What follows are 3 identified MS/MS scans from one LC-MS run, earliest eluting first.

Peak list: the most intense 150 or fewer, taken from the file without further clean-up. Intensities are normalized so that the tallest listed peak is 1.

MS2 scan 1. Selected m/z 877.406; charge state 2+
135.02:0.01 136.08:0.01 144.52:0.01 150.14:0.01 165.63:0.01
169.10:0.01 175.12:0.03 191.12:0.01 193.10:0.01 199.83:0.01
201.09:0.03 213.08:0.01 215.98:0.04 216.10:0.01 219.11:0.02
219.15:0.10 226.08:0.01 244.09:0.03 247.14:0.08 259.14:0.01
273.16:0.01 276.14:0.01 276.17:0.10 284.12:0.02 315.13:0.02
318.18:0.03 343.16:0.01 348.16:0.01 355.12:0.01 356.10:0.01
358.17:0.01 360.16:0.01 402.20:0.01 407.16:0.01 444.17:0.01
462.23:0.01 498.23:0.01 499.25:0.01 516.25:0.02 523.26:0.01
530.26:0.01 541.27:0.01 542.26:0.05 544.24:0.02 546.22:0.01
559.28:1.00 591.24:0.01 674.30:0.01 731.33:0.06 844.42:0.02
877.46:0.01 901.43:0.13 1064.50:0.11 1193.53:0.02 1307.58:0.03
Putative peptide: VFAENEYGIGDPGETR, high
Intensity explained: 91%
Precursor neutral mass: 1752.797 Da
Residues the ladder does not order: V1-F2, G10-D11, G13-E14
Explained peaks: 136.08 immonium Y; 175.12 y(1); 191.12 int FA-CO; 201.09 int AE; 213.08 int DP; 216.10 int EN-CO; 219.11 int FA; 219.15 a(2); 226.08 int EN-H2O; 244.09 int EN; 247.14 b(2); 259.14 y(2)-NH3; 276.17 y(2); 284.12 int PGE; 315.13 int AEN; 318.18 b(3); 343.16 int GIGD; 348.16 int FAE; 407.16 int NEY; 444.17 int AENE; 462.23 y(4); 541.27 y(5)-H2O; 542.26 y(5)-NH3; 544.24 b(5)-NH3; 559.28 y(5); 731.33 y(7); 844.42 y(8); 901.43 y(9); 1064.50 y(10); 1193.53 y(11); 1307.58 y(12)

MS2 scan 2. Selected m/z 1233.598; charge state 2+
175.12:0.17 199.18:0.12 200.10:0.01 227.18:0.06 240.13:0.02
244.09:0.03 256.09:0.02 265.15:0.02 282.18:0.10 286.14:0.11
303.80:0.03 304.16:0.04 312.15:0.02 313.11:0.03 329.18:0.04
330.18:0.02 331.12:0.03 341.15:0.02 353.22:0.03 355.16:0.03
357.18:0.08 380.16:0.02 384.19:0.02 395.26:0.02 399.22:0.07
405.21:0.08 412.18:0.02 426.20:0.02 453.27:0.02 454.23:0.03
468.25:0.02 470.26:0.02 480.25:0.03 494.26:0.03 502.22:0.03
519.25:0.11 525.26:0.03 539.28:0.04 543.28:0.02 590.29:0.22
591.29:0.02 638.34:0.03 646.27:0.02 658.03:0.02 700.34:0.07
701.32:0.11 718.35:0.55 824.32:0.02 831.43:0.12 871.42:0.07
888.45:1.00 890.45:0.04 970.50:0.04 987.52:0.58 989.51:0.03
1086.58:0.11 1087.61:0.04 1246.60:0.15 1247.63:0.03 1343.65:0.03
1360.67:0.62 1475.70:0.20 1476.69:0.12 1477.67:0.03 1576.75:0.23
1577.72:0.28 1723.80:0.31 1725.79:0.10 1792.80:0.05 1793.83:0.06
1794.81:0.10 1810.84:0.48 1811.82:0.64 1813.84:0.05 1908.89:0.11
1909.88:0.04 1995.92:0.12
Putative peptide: LLGDASVSFTDNC(+57.02)VVGIQANTER, high
Intensity explained: 72%
Precursor neutral mass: 2465.181 Da
Residues the ladder does not order: G3-D4, S6-V7
Explained peaks: 175.12 y(1); 199.18 a(2); 200.10 int QA; 227.18 b(2); 244.09 int GDA; 286.14 int LGD; 304.16 y(2); 313.11 int TDN-H2O; 331.12 int TDN; 357.18 int LGDA; 399.22 b(4); 405.21 y(3); 470.26 b(5); 502.22 y(4)-NH3; 519.25 y(4); 539.28 b(6)-H2O; 590.29 y(5); 638.34 b(7)-H2O; 700.34 y(6)-H2O; 701.32 y(6)-NH3; 718.35 y(6); 831.43 y(7); 871.42 y(8)-NH3; 888.45 y(8); 890.45 b(9); 970.50 y(9)-NH3; 987.52 y(9); 1086.58 y(10); 1246.60 y(11); 1343.65 y(12)-NH3; 1360.67 y(12); 1475.70 y(13); 1576.75 y(14); 1723.80 y(15); 1792.80 y(16)-H2O; 1793.83 y(16)-NH3; 1810.84 y(16)

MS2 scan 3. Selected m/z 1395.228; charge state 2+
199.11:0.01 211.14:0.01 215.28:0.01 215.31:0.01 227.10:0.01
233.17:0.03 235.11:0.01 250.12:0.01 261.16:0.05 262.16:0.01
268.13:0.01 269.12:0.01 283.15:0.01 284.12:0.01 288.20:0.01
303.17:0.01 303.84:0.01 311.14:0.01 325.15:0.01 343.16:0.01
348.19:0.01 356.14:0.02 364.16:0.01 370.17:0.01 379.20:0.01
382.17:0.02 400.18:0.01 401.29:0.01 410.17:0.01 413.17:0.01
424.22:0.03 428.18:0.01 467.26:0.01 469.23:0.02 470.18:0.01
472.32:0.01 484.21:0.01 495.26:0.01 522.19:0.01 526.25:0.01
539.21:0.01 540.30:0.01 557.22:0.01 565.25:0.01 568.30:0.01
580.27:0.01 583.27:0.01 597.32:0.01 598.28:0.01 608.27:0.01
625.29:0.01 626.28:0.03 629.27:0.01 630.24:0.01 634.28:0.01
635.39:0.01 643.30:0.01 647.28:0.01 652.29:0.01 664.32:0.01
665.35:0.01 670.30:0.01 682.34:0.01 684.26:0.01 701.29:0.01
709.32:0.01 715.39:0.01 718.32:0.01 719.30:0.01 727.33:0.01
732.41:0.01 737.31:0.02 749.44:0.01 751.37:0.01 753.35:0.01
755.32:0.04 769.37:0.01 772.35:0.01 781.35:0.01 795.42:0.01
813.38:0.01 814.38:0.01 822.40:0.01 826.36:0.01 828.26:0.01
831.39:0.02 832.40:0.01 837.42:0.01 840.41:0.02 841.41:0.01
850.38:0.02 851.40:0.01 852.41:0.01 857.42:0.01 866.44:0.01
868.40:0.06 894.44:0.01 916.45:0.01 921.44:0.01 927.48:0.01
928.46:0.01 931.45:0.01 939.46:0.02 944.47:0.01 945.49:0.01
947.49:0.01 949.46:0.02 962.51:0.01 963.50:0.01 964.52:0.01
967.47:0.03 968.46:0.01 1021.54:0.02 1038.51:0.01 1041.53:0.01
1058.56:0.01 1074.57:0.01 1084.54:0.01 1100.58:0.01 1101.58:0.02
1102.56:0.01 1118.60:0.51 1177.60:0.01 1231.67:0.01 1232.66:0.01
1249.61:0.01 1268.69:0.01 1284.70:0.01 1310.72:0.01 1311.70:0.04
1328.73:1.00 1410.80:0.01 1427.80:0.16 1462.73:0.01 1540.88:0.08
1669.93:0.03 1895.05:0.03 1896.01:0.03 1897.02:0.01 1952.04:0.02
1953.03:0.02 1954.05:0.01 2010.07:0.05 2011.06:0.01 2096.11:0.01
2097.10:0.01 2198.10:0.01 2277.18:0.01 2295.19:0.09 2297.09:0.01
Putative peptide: LFYAPTSGGPEELVPIPGNTNYAILR, high
Intensity explained: 75%
Precursor neutral mass: 2788.441 Da
Residues the ladder does not order: L1-F2, P5-S7, P10-E11, N19-N21, L25-R26
Explained peaks: 199.11 int PT; 211.14 int PI; 227.10 int PE; 233.17 a(2); 235.11 int YA; 261.16 b(2); 262.16 b(2) isotope; 269.12 int PGN; 283.15 int FY-CO; 284.12 int GPE; 288.20 y(2); 311.14 int FY; 343.16 int PTSG; 348.19 int YAI; 356.14 int PEE; 370.17 int PGNT; 382.17 int FYA; 400.18 int PTSGG; 401.29 y(3); 413.17 int GPEE; 424.22 b(3); 467.26 a(4); 469.23 int PEEL; 472.32 y(4); 495.26 b(4); 568.30 int PEELV; 635.39 y(5); 647.28 int PGNTNY; 665.35 int PEELVP; 732.41 y(6)-NH3; 837.42 b(8); 866.44 a(9); 894.44 b(9); 947.49 y(8)-NH3; 964.52 y(8); 1021.54 y(9); 1100.58 y(10)-H2O; 1101.58 y(10)-NH3; 1118.60 y(10); 1231.67 y(11); 1310.72 y(12)-H2O; 1311.70 y(12)-NH3; 1328.73 y(12); 1427.80 y(13); 1540.88 y(14); 1669.93 y(15); 1896.01 y(17); 1897.02 y(17) isotope; 2010.07 y(19); 2011.06 y(19) isotope; 2277.18 y(22)-H2O; 2295.19 y(22)

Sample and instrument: The biological material was derived from Mus musculus. Experimental condition: strain: C57BL/6; material: knee joint cartilage; health: osteoarthritis (anterior cruciate ligament transection). Peptides were generated by digestion with trypsin. The instrument used was Q Exactive HF.